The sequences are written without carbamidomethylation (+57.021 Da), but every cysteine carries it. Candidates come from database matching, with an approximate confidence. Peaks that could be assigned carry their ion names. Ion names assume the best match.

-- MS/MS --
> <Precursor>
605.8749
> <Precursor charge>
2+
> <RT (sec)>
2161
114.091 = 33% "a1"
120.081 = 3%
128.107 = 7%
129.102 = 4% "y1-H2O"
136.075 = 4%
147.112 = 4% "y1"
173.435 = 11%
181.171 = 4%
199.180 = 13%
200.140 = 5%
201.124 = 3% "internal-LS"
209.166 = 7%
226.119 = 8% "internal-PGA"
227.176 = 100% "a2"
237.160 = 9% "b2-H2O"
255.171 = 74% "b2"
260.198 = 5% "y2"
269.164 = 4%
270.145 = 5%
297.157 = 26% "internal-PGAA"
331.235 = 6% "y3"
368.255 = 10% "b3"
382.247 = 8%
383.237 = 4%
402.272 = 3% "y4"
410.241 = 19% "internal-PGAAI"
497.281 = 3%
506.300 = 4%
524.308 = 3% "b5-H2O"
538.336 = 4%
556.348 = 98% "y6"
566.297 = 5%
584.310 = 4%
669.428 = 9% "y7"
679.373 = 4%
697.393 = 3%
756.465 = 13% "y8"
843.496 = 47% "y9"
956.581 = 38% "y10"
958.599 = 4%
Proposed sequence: (+42.01)-VLLSSIPGAAIK [leaning, 80%]

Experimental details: Organism: Fusobacterium nucleatum subsp. nucleatum ATCC 23726. Proteins alkylated, acetone precipitated and trypsin digested; peptides desalted and analysed by nano LC-MS/MS on an Orbitrap Fusion with PicoView ion source. Conditions of this sample: strain: ATCC 23726. For digestion, trypsin was used. Fragmentation by HCD; spectra measured on Orbitrap Fusion.